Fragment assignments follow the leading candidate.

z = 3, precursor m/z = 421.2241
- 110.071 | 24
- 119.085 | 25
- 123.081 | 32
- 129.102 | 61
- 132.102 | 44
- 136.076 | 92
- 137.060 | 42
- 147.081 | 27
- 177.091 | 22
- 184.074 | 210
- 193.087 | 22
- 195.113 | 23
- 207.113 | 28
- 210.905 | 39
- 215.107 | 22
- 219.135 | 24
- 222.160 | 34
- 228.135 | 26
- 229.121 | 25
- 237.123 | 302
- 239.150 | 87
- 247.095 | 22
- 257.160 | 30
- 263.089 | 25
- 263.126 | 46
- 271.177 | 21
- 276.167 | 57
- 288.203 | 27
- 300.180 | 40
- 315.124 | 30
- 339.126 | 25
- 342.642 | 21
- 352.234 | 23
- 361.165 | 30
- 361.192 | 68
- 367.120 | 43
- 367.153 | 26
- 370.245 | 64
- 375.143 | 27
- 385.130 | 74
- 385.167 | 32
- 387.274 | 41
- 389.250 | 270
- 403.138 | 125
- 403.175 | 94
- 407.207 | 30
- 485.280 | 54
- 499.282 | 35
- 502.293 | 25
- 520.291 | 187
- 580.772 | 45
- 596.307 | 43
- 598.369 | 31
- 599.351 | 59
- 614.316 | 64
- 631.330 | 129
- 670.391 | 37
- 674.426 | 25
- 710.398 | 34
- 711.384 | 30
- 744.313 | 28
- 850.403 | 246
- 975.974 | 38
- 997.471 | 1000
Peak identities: 132.102 = y1 +L | 288.203 = y2 +R | 389.250 = y3 +T | 520.291 = y4 +M | 257.160 = b2 +KQ | 370.245 = b3 +I | 499.282 = b4 +E | 614.316 = b5 +D | 271.177 = y2-NH3 | 239.150 = b2-H2O | 352.234 = b3-H2O | 596.307 = b5-H2O | 631.330 = prec²⁺
Plausible peptides:
- KQIEDQMTRL 0.99
Mods: none | Chemical formula: C52H92N16O18S | Calculated monoisotopic mass: 1260.6496 Da | Error: +0.7 ppm | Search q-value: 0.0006 | Organism: Homo sapiens

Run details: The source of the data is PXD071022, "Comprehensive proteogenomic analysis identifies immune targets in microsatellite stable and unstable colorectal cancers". The origin of the sample is Homo sapiens. Conditions of this sample: material: primary tumor tissue (colon); clinical group: mucinous adenocarcinoma; extract: HLA class I peptides (W6/32 immunoprecipitation). A protease was not used on the sample before the peptides were measured. Mass spectrometer used: Orbitrap Ascend.